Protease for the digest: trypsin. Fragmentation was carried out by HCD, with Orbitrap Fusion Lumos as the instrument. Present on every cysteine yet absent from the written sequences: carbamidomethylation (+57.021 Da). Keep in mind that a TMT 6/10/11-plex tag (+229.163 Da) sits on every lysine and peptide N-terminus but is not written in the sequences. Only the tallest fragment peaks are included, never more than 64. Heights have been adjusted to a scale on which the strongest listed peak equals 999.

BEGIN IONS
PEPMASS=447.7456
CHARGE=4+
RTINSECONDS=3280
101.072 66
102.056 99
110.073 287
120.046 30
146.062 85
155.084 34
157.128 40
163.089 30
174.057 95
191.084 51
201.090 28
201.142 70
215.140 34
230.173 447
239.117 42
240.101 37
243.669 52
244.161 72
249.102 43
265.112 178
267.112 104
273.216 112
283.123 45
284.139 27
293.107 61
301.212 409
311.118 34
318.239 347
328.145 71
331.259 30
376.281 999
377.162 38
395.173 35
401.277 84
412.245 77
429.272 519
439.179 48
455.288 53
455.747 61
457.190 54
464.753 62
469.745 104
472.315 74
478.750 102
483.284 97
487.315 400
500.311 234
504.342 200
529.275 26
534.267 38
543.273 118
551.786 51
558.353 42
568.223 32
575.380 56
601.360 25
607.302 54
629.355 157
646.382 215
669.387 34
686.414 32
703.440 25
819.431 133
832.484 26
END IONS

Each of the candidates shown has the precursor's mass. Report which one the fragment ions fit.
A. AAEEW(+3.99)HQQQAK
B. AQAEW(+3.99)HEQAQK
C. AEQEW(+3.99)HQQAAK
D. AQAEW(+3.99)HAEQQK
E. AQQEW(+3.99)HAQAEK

B.

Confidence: good
Peak assignments: 376.281 y1, 504.342 y2, 575.380 y3, 703.440 y4, 832.484 y5, 301.212 b1, 429.272 b2, 500.311 b3, 629.355 b4, 819.431 b5, 478.750 b6(2+), 543.273 b7(2+), 607.302 b8(2+), 487.315 y2-NH3, 244.161 y2-NH3(2+), 558.353 y3-NH3, 686.414 y4-NH3, 412.245 b2-NH3, 483.284 b3-NH3, 469.745 b6-H2O(2+), 534.267 b7-H2O(2+), 273.216 a1, 401.277 a2, 472.315 a3, 601.360 a4, 201.090 internal AE, 239.117 internal HE-CO, 249.102 internal HE-H2O, 267.112 internal HE, 328.145 internal W(+3.99)H, 377.162 internal HEQ-H2O, 395.173 internal HEQ, 439.179 internal EW(+3.99)H-H2O, 457.190 internal EW(+3.99)H, 101.072 Q immonium, 102.056 E immonium, 110.073 H immonium, 230.173 cleaved tag